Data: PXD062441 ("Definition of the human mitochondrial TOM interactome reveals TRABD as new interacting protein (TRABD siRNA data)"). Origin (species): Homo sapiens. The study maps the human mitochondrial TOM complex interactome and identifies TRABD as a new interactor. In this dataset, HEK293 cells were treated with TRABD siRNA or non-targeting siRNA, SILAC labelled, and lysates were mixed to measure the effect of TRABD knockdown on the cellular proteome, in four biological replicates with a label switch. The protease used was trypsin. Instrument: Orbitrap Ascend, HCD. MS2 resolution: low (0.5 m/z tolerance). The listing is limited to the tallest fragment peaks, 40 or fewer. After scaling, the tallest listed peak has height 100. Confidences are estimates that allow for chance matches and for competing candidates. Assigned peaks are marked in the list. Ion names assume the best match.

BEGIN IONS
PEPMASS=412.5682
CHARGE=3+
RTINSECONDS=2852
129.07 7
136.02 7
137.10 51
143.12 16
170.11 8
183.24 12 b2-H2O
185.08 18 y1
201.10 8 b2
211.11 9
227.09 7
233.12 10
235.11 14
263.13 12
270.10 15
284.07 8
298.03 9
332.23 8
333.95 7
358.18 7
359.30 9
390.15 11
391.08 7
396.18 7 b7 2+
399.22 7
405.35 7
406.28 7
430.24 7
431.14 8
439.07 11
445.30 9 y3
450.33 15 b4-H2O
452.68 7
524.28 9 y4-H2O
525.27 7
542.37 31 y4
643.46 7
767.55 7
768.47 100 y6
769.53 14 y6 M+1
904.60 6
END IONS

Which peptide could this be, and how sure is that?
LSMK[Label:13C(6)15N(2)]PEPLFR[Label:13C(6)15N(4)] [near certain, 99%]

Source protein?
Microtubule-associated protein 1B (MAP1B, P46821), residues 391 to 400.